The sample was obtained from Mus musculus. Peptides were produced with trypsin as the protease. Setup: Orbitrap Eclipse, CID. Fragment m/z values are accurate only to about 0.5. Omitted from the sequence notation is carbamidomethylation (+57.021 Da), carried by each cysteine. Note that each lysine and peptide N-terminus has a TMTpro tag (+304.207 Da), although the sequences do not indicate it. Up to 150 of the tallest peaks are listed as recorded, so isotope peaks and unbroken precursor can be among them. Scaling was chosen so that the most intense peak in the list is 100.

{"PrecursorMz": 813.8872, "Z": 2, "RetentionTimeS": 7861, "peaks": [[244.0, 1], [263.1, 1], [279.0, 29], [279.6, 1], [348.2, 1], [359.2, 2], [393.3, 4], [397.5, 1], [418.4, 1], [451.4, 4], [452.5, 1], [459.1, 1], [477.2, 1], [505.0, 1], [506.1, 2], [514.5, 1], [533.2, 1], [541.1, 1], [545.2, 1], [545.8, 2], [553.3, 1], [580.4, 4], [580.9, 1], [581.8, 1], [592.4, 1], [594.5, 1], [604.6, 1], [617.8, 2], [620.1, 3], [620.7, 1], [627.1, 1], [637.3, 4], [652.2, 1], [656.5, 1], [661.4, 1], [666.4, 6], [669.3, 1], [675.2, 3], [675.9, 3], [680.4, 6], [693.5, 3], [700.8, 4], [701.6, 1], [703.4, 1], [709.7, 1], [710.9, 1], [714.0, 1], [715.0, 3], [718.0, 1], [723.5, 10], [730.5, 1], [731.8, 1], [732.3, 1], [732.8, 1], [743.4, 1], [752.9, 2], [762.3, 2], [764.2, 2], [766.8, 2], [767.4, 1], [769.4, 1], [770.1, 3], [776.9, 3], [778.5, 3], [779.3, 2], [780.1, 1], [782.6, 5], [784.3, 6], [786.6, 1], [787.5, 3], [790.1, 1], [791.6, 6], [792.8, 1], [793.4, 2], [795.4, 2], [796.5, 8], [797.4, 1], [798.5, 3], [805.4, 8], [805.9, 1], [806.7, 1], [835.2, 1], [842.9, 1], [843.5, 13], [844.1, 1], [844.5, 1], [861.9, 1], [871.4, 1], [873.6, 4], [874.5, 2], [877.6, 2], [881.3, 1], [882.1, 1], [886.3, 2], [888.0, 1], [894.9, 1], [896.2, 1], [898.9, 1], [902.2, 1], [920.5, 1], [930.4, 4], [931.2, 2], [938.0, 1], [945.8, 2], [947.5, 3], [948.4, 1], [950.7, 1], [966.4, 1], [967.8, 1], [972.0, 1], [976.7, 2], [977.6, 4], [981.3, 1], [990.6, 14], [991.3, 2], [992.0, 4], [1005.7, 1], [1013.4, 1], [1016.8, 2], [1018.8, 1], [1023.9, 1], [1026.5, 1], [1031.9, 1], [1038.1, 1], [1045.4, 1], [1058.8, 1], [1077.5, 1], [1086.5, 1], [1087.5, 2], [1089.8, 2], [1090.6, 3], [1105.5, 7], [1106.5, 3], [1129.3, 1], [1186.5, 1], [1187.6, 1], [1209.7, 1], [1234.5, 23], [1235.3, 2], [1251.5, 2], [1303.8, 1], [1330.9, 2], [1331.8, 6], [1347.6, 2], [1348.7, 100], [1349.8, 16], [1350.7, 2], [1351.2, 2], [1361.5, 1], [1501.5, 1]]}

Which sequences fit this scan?
IDFYFDENPY
Certainty: 0.99
Lower-ranked matches: none close

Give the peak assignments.
279.0 -> y2, 393.3 -> y3, 637.3 -> y5, 680.4 -> b3, 784.3 -> y6, 843.5 -> b4, 930.4 -> y7-NH3, 947.5 -> y7, 948.4 -> y7 M+1, 990.6 -> b5, 1105.5 -> b6, 1106.5 -> b6 M+1, 1234.5 -> b7, 1235.3 -> b7 M+1, 1348.7 -> b8, 1349.8 -> b8 M+1

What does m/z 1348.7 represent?
m/z 1348.7 is due to b8, that is, the first 8 residues (IDFYFDEN), charge 1+.

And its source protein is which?
Protein SET (Set, Q9EQU5), residues 136 to 145 (shared; other genes: 1).

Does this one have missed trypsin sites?
No missed cleavages.